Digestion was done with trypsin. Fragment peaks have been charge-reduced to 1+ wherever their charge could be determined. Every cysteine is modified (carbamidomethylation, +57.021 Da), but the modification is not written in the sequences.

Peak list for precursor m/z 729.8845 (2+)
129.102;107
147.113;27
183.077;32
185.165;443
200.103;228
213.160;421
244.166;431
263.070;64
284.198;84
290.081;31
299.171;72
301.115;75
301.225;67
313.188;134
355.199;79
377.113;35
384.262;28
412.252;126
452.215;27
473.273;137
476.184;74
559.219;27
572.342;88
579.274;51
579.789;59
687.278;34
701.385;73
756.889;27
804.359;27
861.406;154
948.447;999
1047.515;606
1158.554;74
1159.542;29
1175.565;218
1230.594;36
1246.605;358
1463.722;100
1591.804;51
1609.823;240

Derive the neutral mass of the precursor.
From (m/z − 1.00728) × 2 we get 1457.754 Da.

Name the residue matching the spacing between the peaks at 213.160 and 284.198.
Difference 71.038, in line with alanine (A) (residue mass 71.037).

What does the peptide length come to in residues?
Length: 13 residues.

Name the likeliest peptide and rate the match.
VLAQVSCEVTQPK
Estimated probability: 99%

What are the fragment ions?
948.447 y8 | 1047.515 y9 | 185.165 a2 | 244.166 y2 | 213.160 b2 | 1246.605 y11 | 200.103 int AQ | 1175.565 y10 | 861.406 y7 | 473.273 y4 | 313.188 int LAQ | 412.252 b4 | 129.102 y1-H2O | 572.342 y5 | 284.198 b3 | 355.199 y3-NH3 | 476.184 int VSCE | 1158.554 y10-NH3 | 701.385 y6 | 299.171 int AQV | 377.113 int SCE | 290.081 int CE | 384.262 a4 | 147.113 y1

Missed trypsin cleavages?
No site was missed.

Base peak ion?
The ion at m/z 948.447 is y8, corresponding to the last 8 residues (SCEVTQPK), charge 1+.

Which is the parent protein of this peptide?
Exosome complex component RRP45 (LOC113508514, A0A7E5X2G7, Trichoplusia ni), residues 55 to 67.

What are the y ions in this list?
y1, y2, y4, y5, y6, y7, y8, y9, y10 and y11.